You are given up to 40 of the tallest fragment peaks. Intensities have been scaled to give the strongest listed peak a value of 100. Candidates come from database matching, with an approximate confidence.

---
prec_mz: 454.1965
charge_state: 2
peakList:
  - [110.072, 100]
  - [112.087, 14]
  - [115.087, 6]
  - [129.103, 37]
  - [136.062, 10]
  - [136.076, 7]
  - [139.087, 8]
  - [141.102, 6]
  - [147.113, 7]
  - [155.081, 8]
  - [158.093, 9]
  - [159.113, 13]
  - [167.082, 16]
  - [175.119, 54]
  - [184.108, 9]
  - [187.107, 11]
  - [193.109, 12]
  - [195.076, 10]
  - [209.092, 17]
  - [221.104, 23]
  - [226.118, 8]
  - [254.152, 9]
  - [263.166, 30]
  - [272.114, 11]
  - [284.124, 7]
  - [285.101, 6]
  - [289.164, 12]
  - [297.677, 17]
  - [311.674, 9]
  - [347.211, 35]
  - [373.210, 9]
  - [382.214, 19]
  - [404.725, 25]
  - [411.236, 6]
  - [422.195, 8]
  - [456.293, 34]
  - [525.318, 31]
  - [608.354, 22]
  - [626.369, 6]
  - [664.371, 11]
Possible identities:
- HM[+15.9949]S[+79.9663]PLAR: 0.99
Modifications: oxidation on M2 and phosphorylation on S3
Chemical formula: C34H59N12O13PS
Theoretical neutral mass: 906.3783 Da
Precursor error: +0.2 ppm
Neutral mass: 906.378 Da
Fragment assignments:
110.072 imm H
175.119 y1
456.293 y4
525.318 y5-H3PO4
263.166 y5-H3PO4++
221.104 b2-CH4SO
112.087 imm R-NH3
158.093 y1-NH3
422.195 prec-CH4SO++
285.101 b2

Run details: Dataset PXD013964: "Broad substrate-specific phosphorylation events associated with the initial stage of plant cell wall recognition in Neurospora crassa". Sample: Neurospora crassa. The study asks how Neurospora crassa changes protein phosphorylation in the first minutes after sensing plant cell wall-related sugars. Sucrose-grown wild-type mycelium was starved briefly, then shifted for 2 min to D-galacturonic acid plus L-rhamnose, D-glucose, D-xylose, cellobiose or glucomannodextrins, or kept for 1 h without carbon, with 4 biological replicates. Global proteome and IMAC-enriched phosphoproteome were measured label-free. Experimental condition: strain: FGSC 2489; genotype: wild type; medium: Vogel's salts, pre-grown on 2% sucrose; treatment: glucomannodextrins; dose: 2 mM; time: 2 minute; extract: IMAC phosphopeptide enrichment. Analysis was carried out on Q Exactive.